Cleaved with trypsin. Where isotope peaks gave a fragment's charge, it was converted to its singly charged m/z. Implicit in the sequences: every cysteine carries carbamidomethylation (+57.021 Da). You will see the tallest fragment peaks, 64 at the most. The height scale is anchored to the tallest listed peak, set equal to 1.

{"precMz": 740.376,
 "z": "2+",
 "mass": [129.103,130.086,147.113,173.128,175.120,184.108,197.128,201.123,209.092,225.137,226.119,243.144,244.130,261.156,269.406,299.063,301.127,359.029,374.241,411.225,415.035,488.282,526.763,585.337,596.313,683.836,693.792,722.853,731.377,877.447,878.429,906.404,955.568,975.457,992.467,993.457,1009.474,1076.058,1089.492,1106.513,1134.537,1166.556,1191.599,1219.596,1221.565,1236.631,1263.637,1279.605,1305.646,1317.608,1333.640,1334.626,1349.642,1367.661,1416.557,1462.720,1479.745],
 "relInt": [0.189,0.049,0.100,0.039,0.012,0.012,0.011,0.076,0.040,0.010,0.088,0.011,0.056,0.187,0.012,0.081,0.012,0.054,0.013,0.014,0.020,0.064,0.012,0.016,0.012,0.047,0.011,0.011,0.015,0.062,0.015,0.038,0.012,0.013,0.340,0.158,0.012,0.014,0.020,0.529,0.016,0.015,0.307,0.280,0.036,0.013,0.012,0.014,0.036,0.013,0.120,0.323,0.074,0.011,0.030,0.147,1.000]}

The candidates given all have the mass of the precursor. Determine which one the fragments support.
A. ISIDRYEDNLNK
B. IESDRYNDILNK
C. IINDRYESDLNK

A. Match counts for b and y ions: 13 for A, 7 for B and 7 for C.

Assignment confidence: very strong, 99%
Labelled peaks: {"y1-H2O": 129.10, "y1-NH3": 130.09, "y1": 147.11, "a2": 173.13, "b2": 201.12, "y2-H2O": 243.14, "y2-NH3": 244.13, "y2": 261.16, "y3": 374.24, "b4-H2O": 411.23, "y4": 488.28, "b5": 585.34, "y11++": 683.84, "precursor-H2O++": 731.38, "b7": 877.45, "b8": 992.47, "b9-NH3": 1089.49, "b9": 1106.51, "y9": 1166.56, "a10": 1191.60, "b10": 1219.60, "a11": 1305.65, "b11": 1333.64, "y11-NH3": 1349.64, "precursor": 1479.75}